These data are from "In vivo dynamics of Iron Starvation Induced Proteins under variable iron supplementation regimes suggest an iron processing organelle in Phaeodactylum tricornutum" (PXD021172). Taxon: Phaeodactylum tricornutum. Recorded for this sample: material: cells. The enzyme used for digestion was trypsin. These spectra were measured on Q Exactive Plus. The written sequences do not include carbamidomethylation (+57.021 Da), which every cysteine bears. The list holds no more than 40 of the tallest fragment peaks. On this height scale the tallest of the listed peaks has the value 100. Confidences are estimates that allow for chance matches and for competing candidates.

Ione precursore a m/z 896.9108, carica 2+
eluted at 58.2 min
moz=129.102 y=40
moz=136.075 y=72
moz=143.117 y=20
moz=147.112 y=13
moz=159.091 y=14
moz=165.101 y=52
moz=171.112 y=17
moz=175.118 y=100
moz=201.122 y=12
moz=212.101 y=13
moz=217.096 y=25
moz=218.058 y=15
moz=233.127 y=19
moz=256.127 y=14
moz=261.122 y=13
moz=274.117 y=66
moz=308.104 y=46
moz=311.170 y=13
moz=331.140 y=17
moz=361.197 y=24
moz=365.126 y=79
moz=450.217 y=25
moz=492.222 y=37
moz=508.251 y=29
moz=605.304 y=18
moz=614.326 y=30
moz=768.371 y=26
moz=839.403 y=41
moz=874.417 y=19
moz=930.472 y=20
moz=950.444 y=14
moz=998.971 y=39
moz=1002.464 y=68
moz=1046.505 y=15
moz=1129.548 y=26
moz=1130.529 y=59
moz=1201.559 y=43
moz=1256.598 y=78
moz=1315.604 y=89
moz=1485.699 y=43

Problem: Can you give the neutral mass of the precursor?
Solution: The neutral mass is 1791.807 Da, from (m/z − 1.00728) × 2.

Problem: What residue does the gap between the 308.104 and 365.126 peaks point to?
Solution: Delta = 57.022; match: glycine (G) (residue mass 57.021).

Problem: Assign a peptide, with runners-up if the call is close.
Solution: FCGINAQYAYIAMDR
Match probability: 99%

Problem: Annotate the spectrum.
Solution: 136.075 (imm(Y)); 143.117 (int GI-CO); 171.112 (int GI); 175.118 (y1); 218.058 (int CG); 308.104 (b2); 331.140 (int CGI); 365.126 (b3); 492.222 (y4); 605.304 (y5); 768.371 (y6); 839.403 (y7); 1002.464 (y8); 1130.529 (y9); 1201.559 (y10); 1315.604 (y11); 1485.699 (y13)

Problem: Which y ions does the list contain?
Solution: y1, y4, y5, y6, y7, y8, y9, y10, y11 and y13.

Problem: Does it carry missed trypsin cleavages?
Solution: None present.

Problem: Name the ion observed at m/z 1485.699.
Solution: m/z: 1485.699 | Ion: y13 | Description: the last 13 residues (GINAQYAYIAMDR), charge 1+

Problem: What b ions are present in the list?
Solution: b2 and b3.